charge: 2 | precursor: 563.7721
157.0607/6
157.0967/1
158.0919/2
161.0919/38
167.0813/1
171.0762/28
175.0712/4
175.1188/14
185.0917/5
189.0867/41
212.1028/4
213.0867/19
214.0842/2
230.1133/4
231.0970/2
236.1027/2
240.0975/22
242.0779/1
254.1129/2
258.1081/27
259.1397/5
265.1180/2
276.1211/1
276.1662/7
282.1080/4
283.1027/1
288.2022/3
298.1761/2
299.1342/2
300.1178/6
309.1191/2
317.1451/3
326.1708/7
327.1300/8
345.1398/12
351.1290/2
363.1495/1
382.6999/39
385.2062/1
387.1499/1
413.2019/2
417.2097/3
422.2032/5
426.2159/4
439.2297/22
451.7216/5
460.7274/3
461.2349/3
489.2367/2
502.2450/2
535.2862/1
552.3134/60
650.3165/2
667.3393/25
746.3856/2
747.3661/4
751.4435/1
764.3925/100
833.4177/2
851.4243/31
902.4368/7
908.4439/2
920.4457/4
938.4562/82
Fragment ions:
175.1188 y1 +R
276.1662 y2 +T
439.2297 y3 +Y
552.3134 y4 +I
667.3393 y5 +D
764.3925 y6 +P
382.6999 y6(2+)
851.4243 y7 +S
426.2159 y7(2+)
938.4562 y8 +S
189.0867 b2 +ST
276.1211 b3 +S
363.1495 b4 +S
158.0919 y1-NH3
259.1397 y2-NH3
422.2032 y3-NH3
535.2862 y4-NH3
650.3165 y5-NH3
746.3856 y6-H2O
747.3661 y6-NH3
833.4177 y7-H2O
417.2097 y7-H2O(2+)
920.4457 y8-H2O
460.7274 y8-H2O(2+)
171.0762 b2-H2O
258.1081 b3-H2O
345.1398 b4-H2O
161.0919 a2
157.0607 SS-H2O internal
157.0967 SP-CO internal
167.0813 SP-H2O internal
175.0712 SS internal
185.0917 SP internal
213.0867 PD internal
265.1180 YT internal
282.1080 SPD-H2O internal
300.1178 SPD internal
326.1708 PDI internal
387.1499 SSPD internal
413.2019 SPDI internal
489.2367 PDIY internal
Assignment: STSSPDIYTR
Assignment confidence: 99%
Molecular formula: C47H75N13O19
Monoisotopic mass: 1125.5302 Da
Precursor error: -0.5 ppm
Intensity explained: 88%
Bonds covered: 8 of 9
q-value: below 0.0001
Protein match: Pyruvate dehydrogenase E1 component subunit alpha (pdhA, Q5LR89)
Measured neutral mass: 1125.530 Da
Order not fixed by the main ion series: S1-T2

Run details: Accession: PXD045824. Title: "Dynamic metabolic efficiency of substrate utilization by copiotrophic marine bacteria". The study covers Alteromonas macleodii and Ruegeria pomeroyi DSS-3. Conditions of this sample: strain: DSS-3; material: cells; medium: acetate. Digested with trypsin. Data were collected on Orbitrap Fusion.